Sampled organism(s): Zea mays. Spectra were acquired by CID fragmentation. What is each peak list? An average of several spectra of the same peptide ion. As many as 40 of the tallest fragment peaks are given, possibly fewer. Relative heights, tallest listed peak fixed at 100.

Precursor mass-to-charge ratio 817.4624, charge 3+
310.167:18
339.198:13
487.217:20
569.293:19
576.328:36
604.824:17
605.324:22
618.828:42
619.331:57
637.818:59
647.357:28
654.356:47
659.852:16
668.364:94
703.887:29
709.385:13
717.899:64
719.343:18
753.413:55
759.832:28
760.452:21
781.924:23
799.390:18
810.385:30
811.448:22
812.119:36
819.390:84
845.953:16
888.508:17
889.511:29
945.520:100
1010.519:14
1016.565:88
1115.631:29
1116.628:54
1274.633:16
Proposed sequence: NSERPSKPLQVVVAGAGLAGLSTAK
Posterior probability: 0.90
PTMs: none; Chemical formula: C106H184N32O34; Monoisotopic mass: 2449.3653 Da; Matched intensity: 65%; Bond coverage: 11 of 24; Protein match: 15-cis-phytoene desaturase, chloroplastic/chromoplastic (PDS1, P49086); Position in protein: 89-113; Taxon: Zea mays; Residues the ladder does not order: N1-R4, P5-K7, P8-Q10, A16-G17, G20-K25
Assigned peaks:
  339.198 int. PLQ
  487.217 b4
  569.293 b10++
  576.328 y6
  618.828 b11++
  619.331 b11++ M+1
  647.357 y7
  659.852 b12-NH3++
  668.364 b12++
  709.385 b13-NH3++
  717.899 b13++
  753.413 b14++
  760.452 y8
  781.924 b15++
  799.390 b7
  811.448 precursor-H2O+++
  845.953 b17++
  888.508 y10
  945.520 y11
  1016.565 y12
  1115.631 y13
  1116.628 y23-NH3++